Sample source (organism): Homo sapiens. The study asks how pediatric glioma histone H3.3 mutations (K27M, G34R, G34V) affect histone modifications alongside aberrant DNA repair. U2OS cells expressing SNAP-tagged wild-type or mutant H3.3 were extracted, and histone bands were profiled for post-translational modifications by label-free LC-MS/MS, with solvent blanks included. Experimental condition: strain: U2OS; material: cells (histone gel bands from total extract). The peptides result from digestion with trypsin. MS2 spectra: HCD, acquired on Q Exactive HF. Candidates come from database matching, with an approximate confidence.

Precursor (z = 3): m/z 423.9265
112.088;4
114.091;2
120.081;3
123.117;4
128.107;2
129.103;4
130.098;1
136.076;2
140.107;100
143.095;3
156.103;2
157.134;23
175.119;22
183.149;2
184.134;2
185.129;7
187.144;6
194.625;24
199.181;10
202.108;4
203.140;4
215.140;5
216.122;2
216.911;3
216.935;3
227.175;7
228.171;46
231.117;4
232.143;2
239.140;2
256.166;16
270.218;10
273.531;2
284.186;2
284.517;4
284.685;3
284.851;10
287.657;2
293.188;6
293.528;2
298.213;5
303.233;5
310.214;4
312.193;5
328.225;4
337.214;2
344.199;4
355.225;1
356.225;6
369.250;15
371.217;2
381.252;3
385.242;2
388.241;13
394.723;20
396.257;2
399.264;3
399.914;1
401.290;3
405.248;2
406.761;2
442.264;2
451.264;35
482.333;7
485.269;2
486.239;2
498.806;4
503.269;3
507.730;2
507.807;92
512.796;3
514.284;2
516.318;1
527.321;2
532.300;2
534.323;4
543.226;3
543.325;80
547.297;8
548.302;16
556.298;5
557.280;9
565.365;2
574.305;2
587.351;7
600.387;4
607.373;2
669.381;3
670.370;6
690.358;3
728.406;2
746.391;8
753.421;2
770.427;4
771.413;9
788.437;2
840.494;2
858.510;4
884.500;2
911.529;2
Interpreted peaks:
m/z 507.807: y9(2+)
m/z 543.325: y10(2+)
m/z 228.171: a2
m/z 451.264: y8(2+)
m/z 194.625: y3(2+)
m/z 157.134: a1
m/z 175.119: y1
m/z 394.723: y7(2+)
m/z 256.166: b2
m/z 369.250: b3
m/z 388.241: y3
m/z 199.181: internal-LL-28
m/z 771.413: y7-17
m/z 557.280: y5-17
m/z 185.129: b3(2+)
m/z 227.175: internal-LL
m/z 482.333: b4
m/z 187.144: internal-LT-28
m/z 670.370: y6-17
m/z 556.298: y5-18
m/z 215.140: internal-LT
m/z 298.213: internal-ALL
m/z 770.427: y7-18
m/z 498.806: y9-18(2+)
m/z 310.214: internal-LLT-18
m/z 328.225: internal-LLT
m/z 534.323: y10-18(2+)
m/z 344.199: y6(2+)
m/z 112.088: imm. R-17
m/z 669.381: y6-18
m/z 503.269: y4
m/z 788.437: y7
m/z 371.217: y3-17
m/z 287.657: y5(2+)
m/z 486.239: y4-17
m/z 239.140: b2-17
m/z 884.500: y8-17
m/z 442.264: y8-18(2+)
m/z 574.305: y5
Peptide candidates: {"K(prop)ALLTLADGRR": 0.85, "something else": 0.15}
Modified residues: propionylation on K1 | Elemental formula: C55H100N18O16 | Monoisotopic mass: 1268.7565 Da | Matched intensity: 63% | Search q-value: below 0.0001 | Protein match: Annexin A3 (ANXA3, P12429) | Location: 154-164 | Order taken from the database: G9-R10